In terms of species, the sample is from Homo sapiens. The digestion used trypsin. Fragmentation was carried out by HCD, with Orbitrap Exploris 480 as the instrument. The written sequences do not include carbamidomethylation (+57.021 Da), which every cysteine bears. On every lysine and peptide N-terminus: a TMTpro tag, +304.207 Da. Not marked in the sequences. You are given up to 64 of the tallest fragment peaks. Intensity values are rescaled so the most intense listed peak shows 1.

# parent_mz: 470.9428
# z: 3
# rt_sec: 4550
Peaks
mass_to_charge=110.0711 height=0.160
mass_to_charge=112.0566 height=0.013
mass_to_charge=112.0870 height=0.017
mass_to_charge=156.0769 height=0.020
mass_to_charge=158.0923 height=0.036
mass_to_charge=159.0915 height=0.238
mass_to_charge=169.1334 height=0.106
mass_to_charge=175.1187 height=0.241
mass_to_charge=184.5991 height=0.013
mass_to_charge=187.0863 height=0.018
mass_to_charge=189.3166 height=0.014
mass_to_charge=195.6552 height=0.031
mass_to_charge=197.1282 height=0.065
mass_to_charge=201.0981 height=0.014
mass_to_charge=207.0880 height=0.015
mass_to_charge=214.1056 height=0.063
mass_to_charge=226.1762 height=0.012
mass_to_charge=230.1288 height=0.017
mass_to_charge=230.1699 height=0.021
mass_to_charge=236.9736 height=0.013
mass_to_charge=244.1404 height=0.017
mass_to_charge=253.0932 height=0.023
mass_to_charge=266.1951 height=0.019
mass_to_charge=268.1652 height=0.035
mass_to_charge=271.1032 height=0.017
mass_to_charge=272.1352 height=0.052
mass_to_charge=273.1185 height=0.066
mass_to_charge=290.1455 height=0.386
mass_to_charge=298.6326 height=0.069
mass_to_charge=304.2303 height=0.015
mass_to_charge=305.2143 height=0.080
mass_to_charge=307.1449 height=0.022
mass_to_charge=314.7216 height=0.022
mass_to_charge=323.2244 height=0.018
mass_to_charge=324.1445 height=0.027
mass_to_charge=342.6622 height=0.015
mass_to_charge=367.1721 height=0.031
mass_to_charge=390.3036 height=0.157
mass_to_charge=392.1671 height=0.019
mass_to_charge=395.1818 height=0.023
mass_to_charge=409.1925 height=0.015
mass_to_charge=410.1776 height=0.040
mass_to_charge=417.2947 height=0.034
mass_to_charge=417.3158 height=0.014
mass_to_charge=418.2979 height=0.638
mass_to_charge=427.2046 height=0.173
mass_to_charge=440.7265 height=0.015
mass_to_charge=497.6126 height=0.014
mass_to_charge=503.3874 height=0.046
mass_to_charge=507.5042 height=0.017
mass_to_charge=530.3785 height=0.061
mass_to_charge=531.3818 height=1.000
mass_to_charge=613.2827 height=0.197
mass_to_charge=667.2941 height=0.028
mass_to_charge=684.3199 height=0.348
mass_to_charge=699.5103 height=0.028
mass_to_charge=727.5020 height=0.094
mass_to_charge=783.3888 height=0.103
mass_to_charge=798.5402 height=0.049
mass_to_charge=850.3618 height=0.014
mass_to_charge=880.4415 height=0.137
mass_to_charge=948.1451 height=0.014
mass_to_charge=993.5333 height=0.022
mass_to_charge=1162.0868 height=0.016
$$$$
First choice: ILPVAWHN[Deamidated]R (prob. 99%)
Mods: deamidation on N8
Theoretical neutral mass: 1409.8104 Da
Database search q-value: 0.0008
From protein: Lactadherin (MFGE8, Q08431)
Protein positions: 369-377
Protein's organism: Homo sapiens
Order not shown by the fragments: none
Identified fragments:
ion	m/z
b2	531.3818
b1	418.2979
y2	290.1455
y5	684.3199
y1	175.1187
imm. W	159.0915
y4	613.2827
y3	427.2046
imm. H	110.0711
a1	390.3036
y7	880.4415
internal-PV-CO	169.1334
y6	783.3888
b4	727.5020
tag ion	305.2143
y4-NH3 2+	298.6326
y2-NH3	273.1185
internal-PV	197.1282
y3 2+	214.1056
y2-H2O	272.1352
b5	798.5402
a2	503.3874
y3-NH3	410.1776
y1-NH3	158.0923
internal-PVA	268.1652
a4	699.5103
y5-NH3	667.2941
internal-WH	324.1445
internal-HN[Deamidated]	253.0932
internal-AWH	395.1818
y4 2+	307.1449
y8	993.5333
imm. R-NH3	112.0870
y7 2+	440.7265
y5 2+	342.6622
y3-H2O	409.1925